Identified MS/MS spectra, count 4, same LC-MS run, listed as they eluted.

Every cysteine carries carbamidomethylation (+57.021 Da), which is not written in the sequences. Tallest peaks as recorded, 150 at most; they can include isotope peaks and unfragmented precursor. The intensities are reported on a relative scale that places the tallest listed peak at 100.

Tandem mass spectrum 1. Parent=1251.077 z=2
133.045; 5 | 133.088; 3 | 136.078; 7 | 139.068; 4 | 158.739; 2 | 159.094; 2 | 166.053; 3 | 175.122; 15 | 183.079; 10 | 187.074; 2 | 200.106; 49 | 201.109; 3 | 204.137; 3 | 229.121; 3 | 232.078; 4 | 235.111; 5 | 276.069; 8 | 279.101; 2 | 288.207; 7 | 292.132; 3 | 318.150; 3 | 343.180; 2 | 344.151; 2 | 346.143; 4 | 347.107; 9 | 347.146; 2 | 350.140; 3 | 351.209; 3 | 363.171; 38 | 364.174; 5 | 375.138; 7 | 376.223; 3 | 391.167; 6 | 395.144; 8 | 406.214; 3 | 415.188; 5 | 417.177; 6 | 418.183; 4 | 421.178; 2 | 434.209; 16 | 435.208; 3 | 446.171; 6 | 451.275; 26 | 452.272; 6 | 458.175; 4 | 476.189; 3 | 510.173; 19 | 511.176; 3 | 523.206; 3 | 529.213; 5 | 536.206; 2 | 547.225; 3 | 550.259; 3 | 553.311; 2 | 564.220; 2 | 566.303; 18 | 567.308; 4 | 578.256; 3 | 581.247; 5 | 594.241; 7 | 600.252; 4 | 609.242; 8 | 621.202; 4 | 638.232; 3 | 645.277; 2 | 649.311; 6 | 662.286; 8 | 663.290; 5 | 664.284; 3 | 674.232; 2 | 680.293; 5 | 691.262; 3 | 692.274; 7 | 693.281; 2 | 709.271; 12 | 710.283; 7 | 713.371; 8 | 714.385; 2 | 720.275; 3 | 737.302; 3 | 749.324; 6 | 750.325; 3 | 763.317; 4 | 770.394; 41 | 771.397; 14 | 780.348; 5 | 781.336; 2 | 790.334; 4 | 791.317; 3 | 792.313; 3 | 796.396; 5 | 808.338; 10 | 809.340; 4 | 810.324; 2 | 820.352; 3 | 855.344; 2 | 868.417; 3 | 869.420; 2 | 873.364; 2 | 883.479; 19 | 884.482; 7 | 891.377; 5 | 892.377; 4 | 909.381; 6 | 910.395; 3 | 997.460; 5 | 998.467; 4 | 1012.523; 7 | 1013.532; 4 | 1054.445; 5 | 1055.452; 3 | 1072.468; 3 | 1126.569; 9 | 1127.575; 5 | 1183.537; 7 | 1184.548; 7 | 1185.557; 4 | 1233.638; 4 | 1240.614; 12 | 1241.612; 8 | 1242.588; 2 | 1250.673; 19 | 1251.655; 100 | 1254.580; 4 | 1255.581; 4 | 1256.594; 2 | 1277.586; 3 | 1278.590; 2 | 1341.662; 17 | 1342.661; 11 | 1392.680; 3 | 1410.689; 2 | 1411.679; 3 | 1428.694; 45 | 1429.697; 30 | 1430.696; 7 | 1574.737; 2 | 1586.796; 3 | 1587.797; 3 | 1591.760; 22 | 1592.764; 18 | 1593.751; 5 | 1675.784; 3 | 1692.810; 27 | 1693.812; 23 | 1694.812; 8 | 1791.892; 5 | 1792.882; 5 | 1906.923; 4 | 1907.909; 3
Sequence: AQYACDVTYSTNNELGFDYLR isolated at M+1
Confidence: firm
PTMs: only the fixed ones | Chemical formula: C109H158N28O38S | Theoretical neutral mass: 2499.1013 Da | Cleavages seen: 19 of 20 | Protein match: Protein translocase subunit SecA (secA, A0A2X0R1Y7) | Residues: 166-186 | Order not shown by the fragments: A1-Q2
Peaks accounted for: 175.122 -> y1, 288.207 -> y2, 451.275 -> y3, 566.303 -> y4, 713.371 -> y5, 770.394 -> y6, 883.479 -> y7, 1012.523 -> y8, 1126.569 -> y9, 1240.614 -> y10, 1341.662 -> y11, 1428.694 -> y12, 1591.760 -> y13, 1692.810 -> y14, 1791.892 -> y15, 1906.923 -> y16, 200.106 -> b2, 363.171 -> b3, 434.209 -> b4, 594.241 -> b5, 709.271 -> b6, 808.338 -> b7, 909.381 -> b8, 1410.689 -> y12-H2O, 1411.679 -> y12-NH3, 1574.737 -> y13-NH3, 1675.784 -> y14-NH3, 183.079 -> b2-NH3, 346.143 -> b3-NH3, 691.262 -> b6-H2O, 790.334 -> b7-H2O, 791.317 -> b7-NH3, 891.377 -> b8-H2O, 1054.445 -> b9-H2O, 406.214 -> a4, 780.348 -> a7, 232.078 -> int. AC, 235.111 -> int. YA, 276.069 -> int. CD, 279.101 -> int. DY, 292.132 -> int. QY, 347.107 -> int. ACD, 375.138 -> int. CDV, 395.144 -> int. YAC, 417.177 -> int. STNN, 476.189 -> int. CDVT, 510.173 -> int. YACD, 523.206 -> int. QYAC, 133.045 -> immonium C(cam), 136.078 -> immonium Y, 201.109 -> b2 iso1, 364.174 -> b3 iso1, 511.176 -> int. YACD iso1, 567.308 -> y4 iso1, 771.397 -> y6 iso1, 792.313 -> b7-NH3 iso1, 809.340 -> b7 iso1, 884.482 -> y7 iso1, 892.377 -> b8-H2O iso1, 1013.532 -> y8 iso1, 1055.452 -> b9-H2O iso1, 1127.575 -> y9 iso1, 1241.612 -> y10 iso1, 1342.661 -> y11 iso1, 1429.697 -> y12 iso1, 1430.696 -> y12 iso2, 1592.764 -> y13 iso1, 1693.812 -> y14 iso1, 1694.812 -> y14 iso2, 1792.882 -> y15 iso1

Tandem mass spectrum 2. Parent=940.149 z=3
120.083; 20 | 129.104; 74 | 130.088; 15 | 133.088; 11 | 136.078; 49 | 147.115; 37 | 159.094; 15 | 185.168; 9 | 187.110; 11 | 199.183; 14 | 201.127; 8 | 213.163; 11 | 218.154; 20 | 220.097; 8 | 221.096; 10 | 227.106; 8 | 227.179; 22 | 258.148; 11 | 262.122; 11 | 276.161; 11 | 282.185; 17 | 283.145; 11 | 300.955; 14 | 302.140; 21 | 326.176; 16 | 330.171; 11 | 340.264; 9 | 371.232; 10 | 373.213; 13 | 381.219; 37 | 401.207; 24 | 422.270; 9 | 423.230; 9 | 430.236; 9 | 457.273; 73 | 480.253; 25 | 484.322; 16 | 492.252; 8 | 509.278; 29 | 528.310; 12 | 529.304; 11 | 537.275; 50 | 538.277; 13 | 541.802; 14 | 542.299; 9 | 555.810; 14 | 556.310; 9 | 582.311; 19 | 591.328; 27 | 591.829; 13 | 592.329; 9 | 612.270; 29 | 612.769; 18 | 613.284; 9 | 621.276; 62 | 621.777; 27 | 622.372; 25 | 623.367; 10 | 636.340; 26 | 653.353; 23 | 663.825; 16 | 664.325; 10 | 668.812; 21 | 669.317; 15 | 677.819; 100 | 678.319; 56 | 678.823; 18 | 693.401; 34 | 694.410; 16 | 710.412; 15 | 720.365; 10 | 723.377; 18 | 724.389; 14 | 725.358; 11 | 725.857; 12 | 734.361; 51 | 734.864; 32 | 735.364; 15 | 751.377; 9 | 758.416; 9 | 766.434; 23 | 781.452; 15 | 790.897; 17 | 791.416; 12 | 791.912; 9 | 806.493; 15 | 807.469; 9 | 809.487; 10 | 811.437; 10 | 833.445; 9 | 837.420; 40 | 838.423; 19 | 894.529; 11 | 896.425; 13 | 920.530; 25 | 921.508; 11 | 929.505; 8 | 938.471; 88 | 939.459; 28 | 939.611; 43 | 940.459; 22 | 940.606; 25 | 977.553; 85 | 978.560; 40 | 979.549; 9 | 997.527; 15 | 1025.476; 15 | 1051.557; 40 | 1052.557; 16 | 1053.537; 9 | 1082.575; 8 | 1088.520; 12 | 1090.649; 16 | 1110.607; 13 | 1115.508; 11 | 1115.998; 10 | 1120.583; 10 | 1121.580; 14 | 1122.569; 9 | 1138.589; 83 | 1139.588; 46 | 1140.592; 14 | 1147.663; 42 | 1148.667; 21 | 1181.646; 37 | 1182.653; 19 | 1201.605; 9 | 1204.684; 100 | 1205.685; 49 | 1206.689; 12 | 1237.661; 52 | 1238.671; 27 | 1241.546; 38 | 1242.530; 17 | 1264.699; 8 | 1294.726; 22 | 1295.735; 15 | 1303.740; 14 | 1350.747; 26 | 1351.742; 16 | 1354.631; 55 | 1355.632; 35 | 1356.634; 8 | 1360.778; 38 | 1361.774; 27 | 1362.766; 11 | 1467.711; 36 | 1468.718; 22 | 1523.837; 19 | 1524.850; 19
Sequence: TTDEVHNVESELIIVSLTNSVGGFEK isolated at M+1
Confidence: good
PTMs: none | Chemical formula: C122H197N31O45 | Theoretical neutral mass: 2816.4080 Da | Cleavages seen: 17 of 25 | Order not shown by the fragments: T1-V8, S10-E11
Peaks accounted for: 147.115 -> y1, 276.161 -> y2, 423.230 -> y3, 480.253 -> y4, 537.275 -> y5, 636.340 -> y6, 723.377 -> y7, 837.420 -> y8, 938.471 -> y9, 1051.557 -> y10, 1138.589 -> y11, 1237.661 -> y12, 1350.747 -> y13, 896.425 -> b8, 1025.476 -> b9, 1241.546 -> b11, 621.276 -> b11 2+, 1354.631 -> b12, 677.819 -> b12 2+, 1467.711 -> b13, 734.361 -> b13 2+, 790.897 -> b14 2+, 129.104 -> y1-H2O, 130.088 -> y1-NH3, 258.148 -> y2-H2O, 1120.583 -> y11-H2O, 612.270 -> b11-H2O 2+, 668.812 -> b12-H2O 2+, 725.358 -> b13-H2O 2+, 262.122 -> int. GGF, 330.171 -> int. SEL, 340.264 -> int. LII, 120.083 -> immonium F, 538.277 -> y5 iso1, 612.769 -> b11-H2O 2+ iso1, 621.777 -> b11 2+ iso1, 669.317 -> b12-H2O 2+ iso1, 678.319 -> b12 2+ iso1, 678.823 -> b12 2+ iso2, 725.857 -> b13-H2O 2+ iso1, 734.864 -> b13 2+ iso1, 735.364 -> b13 2+ iso2, 838.423 -> y8 iso1, 1052.557 -> y10 iso1, 1121.580 -> y11-H2O iso1, 1139.588 -> y11 iso1, 1140.592 -> y11 iso2, 1238.671 -> y12 iso1, 1351.742 -> y13 iso1, 1355.632 -> b12 iso1, 1356.634 -> b12 iso2, 1468.718 -> b13 iso1

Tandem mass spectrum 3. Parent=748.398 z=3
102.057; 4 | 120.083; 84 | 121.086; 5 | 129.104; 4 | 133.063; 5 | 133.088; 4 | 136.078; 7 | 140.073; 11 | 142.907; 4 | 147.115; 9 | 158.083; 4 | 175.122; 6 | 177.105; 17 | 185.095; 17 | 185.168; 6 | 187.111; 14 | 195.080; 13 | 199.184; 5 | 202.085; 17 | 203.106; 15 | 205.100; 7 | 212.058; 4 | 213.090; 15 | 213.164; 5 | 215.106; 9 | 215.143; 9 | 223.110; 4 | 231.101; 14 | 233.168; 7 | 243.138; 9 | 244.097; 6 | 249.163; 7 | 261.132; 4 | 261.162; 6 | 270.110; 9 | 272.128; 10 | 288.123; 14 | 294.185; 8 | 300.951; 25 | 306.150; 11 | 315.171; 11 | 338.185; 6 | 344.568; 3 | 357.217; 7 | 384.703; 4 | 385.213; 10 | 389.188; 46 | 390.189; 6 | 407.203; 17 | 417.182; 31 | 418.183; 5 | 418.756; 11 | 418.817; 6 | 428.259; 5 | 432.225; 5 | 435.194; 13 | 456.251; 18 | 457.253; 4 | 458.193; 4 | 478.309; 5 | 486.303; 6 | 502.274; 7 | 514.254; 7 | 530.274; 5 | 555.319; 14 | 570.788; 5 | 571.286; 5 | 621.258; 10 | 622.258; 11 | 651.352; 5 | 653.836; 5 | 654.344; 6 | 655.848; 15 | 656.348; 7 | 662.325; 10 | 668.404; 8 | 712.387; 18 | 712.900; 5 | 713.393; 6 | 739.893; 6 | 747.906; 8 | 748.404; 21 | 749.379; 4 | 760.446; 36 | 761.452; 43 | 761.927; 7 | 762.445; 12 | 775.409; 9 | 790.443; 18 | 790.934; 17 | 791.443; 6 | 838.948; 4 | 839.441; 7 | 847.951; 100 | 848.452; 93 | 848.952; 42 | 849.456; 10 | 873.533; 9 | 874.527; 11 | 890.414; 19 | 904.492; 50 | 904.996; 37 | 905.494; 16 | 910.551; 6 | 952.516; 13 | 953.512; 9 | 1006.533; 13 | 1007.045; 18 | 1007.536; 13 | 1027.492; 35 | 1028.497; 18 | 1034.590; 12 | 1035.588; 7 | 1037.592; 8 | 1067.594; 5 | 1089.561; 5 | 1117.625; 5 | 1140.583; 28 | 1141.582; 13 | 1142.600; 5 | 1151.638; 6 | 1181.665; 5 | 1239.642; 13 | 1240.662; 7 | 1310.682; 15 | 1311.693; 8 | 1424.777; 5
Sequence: ETGFIN[Deamidated]GVIAVLHDITEQER isolated at M+1
Confidence: good
PTMs: deamidation on N6 | Chemical formula: C98H156N26O34 | Theoretical neutral mass: 2241.1277 Da | Cleavages seen: 16 of 19 | Protein match: histidine kinase (walK, A0A1D2K437) | Residues: 362-381 | Order not shown by the fragments: E1-T2, T16-E17, Q18-E19
Peaks accounted for: 175.122 -> y1, 432.225 -> y3, 662.325 -> y5, 775.409 -> y6, 890.414 -> y7, 1027.492 -> y8, 514.254 -> y8 2+, 1140.583 -> y9, 570.788 -> y9 2+, 1239.642 -> y10, 1310.682 -> y11, 655.848 -> y11 2+, 712.387 -> y12 2+, 761.927 -> y13 2+, 790.443 -> y14 2+, 847.951 -> y15 2+, 904.492 -> y16 2+, 1006.533 -> y18 2+, 231.101 -> b2, 288.123 -> b3, 435.194 -> b4, 790.934 -> b15 2+, 272.128 -> y4-H2O 2+, 838.948 -> y15-H2O 2+, 839.441 -> y15-NH3 2+, 213.090 -> b2-H2O, 270.110 -> b3-H2O, 417.182 -> b4-H2O, 530.274 -> b5-H2O, 102.057 -> a1, 203.106 -> a2, 177.105 -> int. GF-CO, 185.168 -> int. VI-CO, 205.100 -> int. GF, 213.164 -> int. VI, 215.143 -> int. IT, 233.168 -> int. FI-CO, 261.162 -> int. FI, 306.150 -> int. TGF, 385.213 -> int. IN[Deamidated]GV, 120.083 -> immonium F, 121.086 -> immonium F iso1, 418.183 -> b4-H2O iso1, 571.286 -> y9 2+ iso1, 656.348 -> y11 2+ iso1, 848.452 -> y15 2+ iso1, 848.952 -> y15 2+ iso2, 849.456 -> y15 2+ iso3, 904.996 -> y16 2+ iso1, 905.494 -> y16 2+ iso2, 1028.497 -> y8 iso1, 1141.582 -> y9 iso1, 1311.693 -> y11 iso1

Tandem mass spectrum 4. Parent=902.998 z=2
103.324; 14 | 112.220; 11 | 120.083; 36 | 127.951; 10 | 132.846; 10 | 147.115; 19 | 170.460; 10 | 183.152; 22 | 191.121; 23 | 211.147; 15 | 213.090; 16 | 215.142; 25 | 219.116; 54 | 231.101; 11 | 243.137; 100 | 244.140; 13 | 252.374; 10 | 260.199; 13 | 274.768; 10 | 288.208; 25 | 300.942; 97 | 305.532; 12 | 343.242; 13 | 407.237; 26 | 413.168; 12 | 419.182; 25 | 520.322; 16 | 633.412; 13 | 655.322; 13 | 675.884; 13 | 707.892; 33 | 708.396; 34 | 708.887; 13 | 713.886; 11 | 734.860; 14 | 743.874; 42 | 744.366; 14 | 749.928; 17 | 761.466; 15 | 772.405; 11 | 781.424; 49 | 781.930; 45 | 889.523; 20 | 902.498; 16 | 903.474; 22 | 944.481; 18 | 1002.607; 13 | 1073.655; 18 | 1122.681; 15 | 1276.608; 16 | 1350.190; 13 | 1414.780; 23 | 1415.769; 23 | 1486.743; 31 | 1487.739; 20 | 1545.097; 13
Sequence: IEFPDEALQQLLM[Oxidation]IK isolated at M+1
Confidence: firm
PTMs: oxidation on M13 | Chemical formula: C82H134N18O25S | Theoretical neutral mass: 1802.9488 Da | Cleavages seen: 11 of 14 | Protein match: GntR family transcriptional regulator (gmuR, A0A1D2KFS1) | Residues: 103-117 | Order not shown by the fragments: I1-E2, P4-E6
Peaks accounted for: 147.115 -> y1, 260.199 -> y2, 407.237 -> y3, 520.322 -> y4, 633.412 -> y5, 761.466 -> y6, 889.523 -> y7, 1002.607 -> y8, 1073.655 -> y9, 1414.780 -> y12, 707.892 -> y12 2+, 781.424 -> y13 2+, 243.137 -> b2, 772.405 -> y13-H2O 2+, 215.142 -> a2, 413.168 -> int. PDEA, 120.083 -> immonium F, 244.140 -> b2 iso1, 708.396 -> y12 2+ iso1, 781.930 -> y13 2+ iso1

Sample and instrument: The sample was digested using trypsin. Mass spectrometer Q Exactive HF-X, fragmentation HCD.